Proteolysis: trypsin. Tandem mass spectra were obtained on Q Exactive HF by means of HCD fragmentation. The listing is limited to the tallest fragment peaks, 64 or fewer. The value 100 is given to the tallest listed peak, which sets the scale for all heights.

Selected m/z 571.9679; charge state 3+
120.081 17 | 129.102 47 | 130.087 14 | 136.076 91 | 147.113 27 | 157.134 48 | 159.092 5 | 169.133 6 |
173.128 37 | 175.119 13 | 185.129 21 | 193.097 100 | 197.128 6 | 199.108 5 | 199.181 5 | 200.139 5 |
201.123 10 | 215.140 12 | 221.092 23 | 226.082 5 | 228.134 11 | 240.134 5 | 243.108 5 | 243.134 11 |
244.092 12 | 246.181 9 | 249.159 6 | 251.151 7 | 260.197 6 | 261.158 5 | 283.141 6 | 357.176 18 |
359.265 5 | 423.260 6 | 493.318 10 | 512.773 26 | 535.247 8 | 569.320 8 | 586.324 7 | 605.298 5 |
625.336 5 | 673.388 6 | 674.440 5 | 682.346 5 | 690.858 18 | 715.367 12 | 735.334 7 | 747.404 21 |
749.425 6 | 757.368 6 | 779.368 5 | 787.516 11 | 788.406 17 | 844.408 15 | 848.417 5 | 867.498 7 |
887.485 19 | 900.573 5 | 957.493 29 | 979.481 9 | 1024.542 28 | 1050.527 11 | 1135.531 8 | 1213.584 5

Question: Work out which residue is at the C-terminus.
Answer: K, lysine.

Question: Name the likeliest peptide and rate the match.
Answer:
1. GYLNEIHVDEGQIVK	0.99

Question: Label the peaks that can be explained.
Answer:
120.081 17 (none) | 129.102 47 (y1-H2O) | 130.087 14 (y1-NH3) | 136.076 91 (Y immonium) | 147.113 27 (y1) | 157.134 48 (none) | 159.092 5 (none) | 169.133 6 (none) |
173.128 37 (none) | 175.119 13 (none) | 185.129 21 (none) | 193.097 100 (a2) | 197.128 6 (none) | 199.108 5 (none) | 199.181 5 (none) | 200.139 5 (int. LN-CO) |
201.123 10 (none) | 215.140 12 (int. EI-CO) | 221.092 23 (b2) | 226.082 5 (int. NE-H2O) | 228.134 11 (int. LN) | 240.134 5 (none) | 243.108 5 (none) | 243.134 11 (int. EI) |
244.092 12 (int. NE) | 246.181 9 (y2) | 249.159 6 (none) | 251.151 7 (int. IH) | 260.197 6 (none) | 261.158 5 (none) | 283.141 6 (none) | 357.176 18 (int. LNE) |
359.265 5 (y3) | 423.260 6 (none) | 493.318 10 (none) | 512.773 26 (y9^2) | 535.247 8 (none) | 569.320 8 (y10^2) | 586.324 7 (none) | 605.298 5 (none) |
625.336 5 (none) | 673.388 6 (y6) | 674.440 5 (none) | 682.346 5 (y12-NH3^2) | 690.858 18 (y12^2) | 715.367 12 (none) | 735.334 7 (none) | 747.404 21 (y13^2) |
749.425 6 (none) | 757.368 6 (none) | 779.368 5 (none) | 787.516 11 (none) | 788.406 17 (y7) | 844.408 15 (none) | 848.417 5 (none) | 867.498 7 (none) |
887.485 19 (y8) | 900.573 5 (none) | 957.493 29 (none) | 979.481 9 (none) | 1024.542 28 (y9) | 1050.527 11 (none) | 1135.531 8 (none) | 1213.584 5 (none)

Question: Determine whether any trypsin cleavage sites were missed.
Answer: It has none.